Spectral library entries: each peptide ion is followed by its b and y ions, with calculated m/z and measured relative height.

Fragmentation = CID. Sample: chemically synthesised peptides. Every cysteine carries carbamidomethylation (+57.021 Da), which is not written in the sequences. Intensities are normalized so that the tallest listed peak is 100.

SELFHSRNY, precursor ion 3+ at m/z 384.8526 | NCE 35
182.081 ... 3 y1,
217.082 ... 65 b2,
226.616 ... 1 y3++,
270.132 ... 1 y4++,
296.124 ... 1 y2,
307.650 ... 4 b5++,
330.166 ... 13 b3,
452.225 ... 4 y3,
468.738 ... 100 y7++,
477.234 ... 2 b4,
486.238 ... 4 b8++,
533.259 ... 43 y8++,
539.257 ... 14 y4,
614.293 ... 1 b5,
676.316 ... 7 y5,
823.385 ... 1 y6,
857.426 ... 1 b7,
936.469 ... 1 y7

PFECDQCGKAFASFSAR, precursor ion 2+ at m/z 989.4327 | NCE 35
333.188 ... 5 y3,
374.171 ... 9 b3,
480.257 ... 12 y4,
492.767 ... 1 y9++,
521.277 ... 1 y10++,
534.202 ... 10 b4,
561.721 ... 1 b9++,
567.289 ... 36 y5,
597.239 ... 1 b10++,
601.293 ... 2 y11++,
638.326 ... 48 y6,
649.229 ... 50 b5,
665.322 ... 5 y12++,
670.774 ... 1 b11++,
706.292 ... 1 b12++,
722.836 ... 3 y13++,
777.287 ... 10 b6,
785.394 ... 67 y7,
802.851 ... 60 y14++,
823.342 ... 2 b14++,
856.431 ... 100 y8,
867.372 ... 55 y15++,
902.377 ... 4 b16++,
937.318 ... 17 b7,
940.906 ... 40 y16++,
984.526 ... 5 y9,
994.339 ... 3 b8,
1041.548 ... 49 y10,
1122.434 ... 34 b9,
1193.471 ... 22 b10,
1201.578 ... 44 y11,
1329.637 ... 69 y12,
1340.540 ... 24 b11,
1411.577 ... 21 b12,
1444.664 ... 18 y13,
1498.609 ... 7 b13,
1604.694 ... 12 y14,
1645.677 ... 8 b14,
1732.709 ... 3 b15,
1733.737 ... 7 y15,
1803.746 ... 7 b16,
1880.805 ... 1 y16

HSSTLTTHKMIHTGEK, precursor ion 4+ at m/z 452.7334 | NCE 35
147.113 ... 5 y1,
167.092 ... 1 y3++,
191.099 ... 1 y5+++,
207.093 ... 1 b4++,
217.616 ... 3 y4++,
225.098 ... 9 b2,
228.794 ... 1 y6+++,
263.635 ... 1 b5++,
272.474 ... 1 y7+++,
276.155 ... 1 y2,
286.145 ... 7 y5++,
289.144 ... 1 b8+++,
312.130 ... 1 b3,
314.158 ... 7 b6++,
315.173 ... 1 y8+++,
331.842 ... 1 b9+++,
333.177 ... 8 y3,
342.687 ... 2 y6++,
360.859 ... 14 y9+++,
394.541 ... 30 y10+++,
408.208 ... 8 y7++,
413.178 ... 18 b4,
413.217 ... 18 b11+++,
428.224 ... 44 y11+++,
433.212 ... 79 b8++,
434.225 ... 65 y4,
458.903 ... 6 b12+++,
465.919 ... 4 y12+++,
472.255 ... 13 y8++,
492.586 ... 12 b13+++,
497.259 ... 9 b9++,
499.601 ... 6 y13+++,
511.593 ... 7 b14+++,
526.262 ... 19 b5,
528.612 ... 26 y14+++,
540.785 ... 19 y9++,
554.607 ... 100 b15+++,
557.622 ... 14 y15+++,
562.779 ... 6 b10++,
571.283 ... 11 y5,
591.308 ... 34 y10++,
619.322 ... 9 b11++,
627.310 ... 5 b6,
641.832 ... 34 y11++,
684.367 ... 4 y6,
687.851 ... 3 b12++,
698.374 ... 9 y12++,
728.357 ... 5 b7,
748.898 ... 6 y13++,
792.414 ... 1 y14++,
815.408 ... 5 y7,
831.407 ... 1 b15++,
835.930 ... 1 y15++,
865.416 ... 1 b8,
943.503 ... 3 y8

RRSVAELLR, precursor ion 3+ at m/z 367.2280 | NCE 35
144.605 ... 1 y2++,
157.108 ... 19 b2++,
175.119 ... 69 y1,
200.624 ... 31 b3++,
201.147 ... 31 y3++,
250.159 ... 5 b4++,
265.668 ... 1 y4++,
285.677 ... 15 b5++,
288.203 ... 37 y2,
301.187 ... 3 y5++,
313.210 ... 2 b2,
350.198 ... 100 b6++,
350.721 ... 31 y6++,
394.237 ... 1 y7++,
400.242 ... 1 b3,
401.287 ... 79 y3,
406.741 ... 98 b7++,
463.283 ... 84 b8++,
472.288 ... 55 y8++,
499.310 ... 3 b4,
530.330 ... 50 y4,
570.347 ... 1 b5,
601.367 ... 28 y5,
699.390 ... 2 b6,
700.435 ... 11 y6,
787.467 ... 7 y7,
812.474 ... 5 b7

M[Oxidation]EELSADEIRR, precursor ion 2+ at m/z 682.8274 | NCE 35
277.085 ... 8 b2,
331.220 ... 3 y2,
380.209 ... 1 y6++,
406.128 ... 20 b3,
423.725 ... 8 y7++,
444.304 ... 21 y3,
480.267 ... 45 y8++,
519.212 ... 12 b4,
544.788 ... 78 y9++,
573.347 ... 100 y4,
595.772 ... 3 b10++,
606.244 ... 6 b5,
609.310 ... 7 y10++,
688.374 ... 2 y5,
759.411 ... 3 y6,
792.308 ... 27 b7,
846.443 ... 8 y7,
921.351 ... 3 b8,
959.527 ... 3 y8,
1034.435 ... 1 b9,
1088.569 ... 1 y9,
1190.536 ... 20 b10,
1217.612 ... 1 y10

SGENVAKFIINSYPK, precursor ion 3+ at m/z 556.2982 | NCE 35
204.118 ... 1 y3++,
244.166 ... 9 y2,
274.103 ... 6 b3,
304.656 ... 3 y5++,
343.677 ... 3 b7++,
361.198 ... 19 y6++,
388.146 ... 4 b4,
407.229 ... 8 y3,
417.211 ... 18 b8++,
417.740 ... 18 y7++,
473.753 ... 38 b9++,
487.215 ... 21 b5,
491.274 ... 8 y8++,
494.261 ... 29 y4,
530.295 ... 33 b10++,
558.252 ... 1 b6,
587.317 ... 7 b11++,
590.840 ... 46 y10++,
608.304 ... 64 y5,
630.833 ... 7 b12++,
640.374 ... 7 y11++,
686.347 ... 9 b7,
697.396 ... 45 y12++,
712.364 ... 10 b13++,
721.388 ... 100 y6,
760.891 ... 5 b14++,
761.917 ... 15 y13++,
790.428 ... 6 y14++,
833.415 ... 32 b8,
834.472 ... 18 y7,
946.499 ... 21 b9,
981.540 ... 5 y8,
1059.583 ... 2 b10

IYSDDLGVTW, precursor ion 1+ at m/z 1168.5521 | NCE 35
364.187 ... 1 b3,
405.213 ... 1 y3,
462.235 ... 1 y4,
479.214 ... 5 b4,
575.319 ... 4 y5,
594.241 ... 8 b5,
690.346 ... 2 y6,
707.325 ... 15 b6,
764.346 ... 11 b7,
805.373 ... 3 y7,
863.415 ... 100 b8,
892.405 ... 5 y8,
964.462 ... 52 b9,
1055.468 ... 2 y9